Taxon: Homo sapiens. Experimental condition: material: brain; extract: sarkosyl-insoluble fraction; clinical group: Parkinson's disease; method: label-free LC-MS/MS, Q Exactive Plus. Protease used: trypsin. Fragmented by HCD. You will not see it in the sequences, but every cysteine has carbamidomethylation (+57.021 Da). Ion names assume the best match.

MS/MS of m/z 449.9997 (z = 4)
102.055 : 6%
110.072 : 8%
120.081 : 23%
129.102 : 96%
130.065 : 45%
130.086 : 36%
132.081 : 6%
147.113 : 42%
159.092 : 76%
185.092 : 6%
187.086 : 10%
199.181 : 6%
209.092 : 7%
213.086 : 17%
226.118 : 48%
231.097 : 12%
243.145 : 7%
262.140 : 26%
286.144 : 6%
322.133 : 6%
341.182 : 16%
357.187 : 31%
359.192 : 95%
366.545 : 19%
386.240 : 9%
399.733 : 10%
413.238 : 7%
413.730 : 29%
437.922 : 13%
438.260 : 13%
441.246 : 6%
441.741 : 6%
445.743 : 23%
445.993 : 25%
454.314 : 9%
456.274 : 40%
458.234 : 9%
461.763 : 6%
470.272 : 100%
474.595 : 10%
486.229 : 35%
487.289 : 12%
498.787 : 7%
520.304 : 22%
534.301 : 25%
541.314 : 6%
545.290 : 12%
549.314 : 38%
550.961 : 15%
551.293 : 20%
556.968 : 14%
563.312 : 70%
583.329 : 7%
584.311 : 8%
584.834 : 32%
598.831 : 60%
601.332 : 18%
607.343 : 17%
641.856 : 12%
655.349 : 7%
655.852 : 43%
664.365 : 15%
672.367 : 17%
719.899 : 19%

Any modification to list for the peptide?
No, none.

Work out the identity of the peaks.
470.27 -> b8++, 129.10 -> y1-H2O, 359.19 -> y3, 159.09 -> imm. W, 563.31 -> b9++, 598.83 -> b10++, 655.85 -> b11++, 147.11 -> y1, 130.09 -> y1-NH3, 486.23 -> b4, 357.19 -> b3, 413.73 -> b7++, 262.14 -> y2, 445.99 -> parent-NH3++++ iso1, 534.30 -> y9-NH3++, 445.74 -> parent-NH3++++, 551.29 -> b14+++ iso1, 719.90 -> b12++, 601.33 -> y5, 672.37 -> y6, 213.09 -> PD internal, 341.18 -> y3-H2O, 550.96 -> b14+++, 438.26 -> y11+++ iso1, 437.92 -> y11+++, 487.29 -> y4, 458.23 -> a4, 454.31 -> ARLL internal, 243.15 -> NK internal, 461.76 -> b8-NH3++, 102.06 -> imm. E, 185.09 -> PD-CO internal

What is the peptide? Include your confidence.
REAEARLLWANKPDK (confidence 0.99)

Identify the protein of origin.
Sorting nexin-1 (SNX1, Q13596), residues 431 to 445.

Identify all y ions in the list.
y1, y2, y3, y4, y5, y6 and y11.

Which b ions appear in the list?
b3, b4, b7, b8, b9, b10, b11, b12 and b14.

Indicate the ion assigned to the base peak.
What appears at m/z 470.272 is b8++, namely the first 8 residues (REAEARLL), charge 2+.